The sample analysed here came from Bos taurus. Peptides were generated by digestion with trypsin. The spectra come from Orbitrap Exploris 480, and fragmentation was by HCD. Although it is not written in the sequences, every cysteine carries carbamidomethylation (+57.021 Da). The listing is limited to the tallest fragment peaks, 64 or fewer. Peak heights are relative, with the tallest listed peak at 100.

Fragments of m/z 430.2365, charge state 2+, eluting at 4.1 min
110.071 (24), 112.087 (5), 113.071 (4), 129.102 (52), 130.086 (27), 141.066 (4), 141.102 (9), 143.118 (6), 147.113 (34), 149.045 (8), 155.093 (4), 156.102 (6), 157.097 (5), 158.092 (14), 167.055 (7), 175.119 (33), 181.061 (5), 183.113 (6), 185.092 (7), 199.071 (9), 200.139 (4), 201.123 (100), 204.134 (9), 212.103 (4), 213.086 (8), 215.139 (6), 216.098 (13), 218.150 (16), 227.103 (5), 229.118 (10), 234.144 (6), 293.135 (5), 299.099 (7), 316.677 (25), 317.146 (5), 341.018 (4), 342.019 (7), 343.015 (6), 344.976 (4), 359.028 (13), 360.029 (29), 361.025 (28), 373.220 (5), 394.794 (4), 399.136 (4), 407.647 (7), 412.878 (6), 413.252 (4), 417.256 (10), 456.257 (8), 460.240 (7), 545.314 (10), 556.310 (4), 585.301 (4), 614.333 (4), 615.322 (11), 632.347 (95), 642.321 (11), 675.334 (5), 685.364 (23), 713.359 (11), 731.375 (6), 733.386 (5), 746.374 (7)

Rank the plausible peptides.
IARDEGAK
Confidence: 99%

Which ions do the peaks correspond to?
ion	m/z
R-NH3 immonium	112.087
y1-H2O	129.102
y1-NH3	130.086
y1	147.113
y2-H2O	200.139
y2-NH3	201.123
y2	218.150
b4	456.257
b5	585.301
b6	642.321
a7	685.364
b7	713.359
y7	746.374

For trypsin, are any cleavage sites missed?
Cleavage was missed after R3, for a total of 1.

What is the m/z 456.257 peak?
The ion b4 accounts for m/z 456.257: the first 4 residues (IARD), charge 1+.